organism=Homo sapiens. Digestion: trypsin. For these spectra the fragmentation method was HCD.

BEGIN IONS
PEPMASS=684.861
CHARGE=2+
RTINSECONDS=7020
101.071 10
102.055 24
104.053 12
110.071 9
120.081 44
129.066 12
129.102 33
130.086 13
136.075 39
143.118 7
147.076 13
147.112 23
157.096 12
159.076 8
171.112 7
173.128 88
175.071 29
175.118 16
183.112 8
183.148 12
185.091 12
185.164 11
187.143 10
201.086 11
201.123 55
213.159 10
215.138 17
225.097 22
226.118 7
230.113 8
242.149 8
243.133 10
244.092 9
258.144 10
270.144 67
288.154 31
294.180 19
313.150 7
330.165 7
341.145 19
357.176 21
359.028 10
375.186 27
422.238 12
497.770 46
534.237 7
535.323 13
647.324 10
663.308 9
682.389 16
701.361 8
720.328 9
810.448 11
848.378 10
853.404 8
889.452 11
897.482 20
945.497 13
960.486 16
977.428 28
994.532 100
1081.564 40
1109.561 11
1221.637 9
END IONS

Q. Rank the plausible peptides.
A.
- SSLSPSQFLQFK	99%

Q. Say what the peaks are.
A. imm(Q) = 101.071, imm(F) = 120.081, y1-H2O+ = 129.102, y1-NH3+ = 130.086, a2+ = 147.076, y1+ = 147.112, internal SP-CO = 157.096, internal SL-CO = 173.128, b2+ = 175.071, internal SL-H2O = 183.112, internal SP = 185.091, internal SL = 201.123, internal LQ = 242.149, b3-H2O+ = 270.144, b3+ = 288.154, y2+ = 294.180, internal PSQ = 313.150, b4-H2O+ = 357.176, b4+ = 375.186, y3+ = 422.238, y8++ = 497.770, y4+ = 535.323, y5+ = 682.389, internal PSQFLQ = 701.361, y6+ = 810.448, y7+ = 897.482, y8+ = 994.532, y9+ = 1081.564

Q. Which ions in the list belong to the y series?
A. y1, y2, y3, y4, y5, y6, y7, y8 and y9.